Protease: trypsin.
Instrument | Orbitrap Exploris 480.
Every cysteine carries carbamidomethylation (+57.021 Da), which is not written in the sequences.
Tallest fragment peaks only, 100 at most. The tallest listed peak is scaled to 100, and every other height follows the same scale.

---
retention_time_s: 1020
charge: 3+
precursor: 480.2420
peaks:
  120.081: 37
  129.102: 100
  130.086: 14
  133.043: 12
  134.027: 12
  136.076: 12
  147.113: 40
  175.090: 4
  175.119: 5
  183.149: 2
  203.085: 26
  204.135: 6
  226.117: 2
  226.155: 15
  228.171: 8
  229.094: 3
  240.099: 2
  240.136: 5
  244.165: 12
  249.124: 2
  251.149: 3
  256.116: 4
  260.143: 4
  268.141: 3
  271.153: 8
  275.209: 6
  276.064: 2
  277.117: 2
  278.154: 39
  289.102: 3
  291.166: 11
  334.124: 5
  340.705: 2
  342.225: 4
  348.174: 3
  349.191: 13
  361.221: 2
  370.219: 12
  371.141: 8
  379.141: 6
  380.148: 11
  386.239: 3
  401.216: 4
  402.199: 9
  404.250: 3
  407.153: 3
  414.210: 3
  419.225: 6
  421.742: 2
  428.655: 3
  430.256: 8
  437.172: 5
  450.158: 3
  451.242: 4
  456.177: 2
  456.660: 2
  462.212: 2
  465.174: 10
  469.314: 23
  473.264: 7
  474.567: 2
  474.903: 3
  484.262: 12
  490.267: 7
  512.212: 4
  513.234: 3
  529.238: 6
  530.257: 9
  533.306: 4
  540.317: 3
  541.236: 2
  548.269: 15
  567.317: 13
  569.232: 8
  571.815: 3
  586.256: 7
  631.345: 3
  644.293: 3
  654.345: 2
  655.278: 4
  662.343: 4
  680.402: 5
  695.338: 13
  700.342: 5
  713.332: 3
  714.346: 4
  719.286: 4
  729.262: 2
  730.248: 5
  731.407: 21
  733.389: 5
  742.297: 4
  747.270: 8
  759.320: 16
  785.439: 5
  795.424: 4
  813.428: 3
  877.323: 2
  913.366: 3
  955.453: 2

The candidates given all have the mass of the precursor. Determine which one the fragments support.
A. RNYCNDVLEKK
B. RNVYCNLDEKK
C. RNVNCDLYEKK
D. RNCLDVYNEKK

C.

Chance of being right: 0.99
Fragment matches:
129.102 → y1-H2O
130.086 → y1-NH3
133.043 → Imm-C(cam)
136.076 → Imm-Y
147.113 → y1
271.153 → b2
275.209 → y2
340.705 → y5++
342.225 → a3
370.219 → b3
386.239 → y3-H2O
404.250 → y3
474.567 → prec-NH3+++
474.903 → prec-NH3+++ isotope
484.262 → b4
567.317 → y4
644.293 → b5
680.402 → y5
742.297 → b6-NH3
759.320 → b6
795.424 → y6
955.453 → y7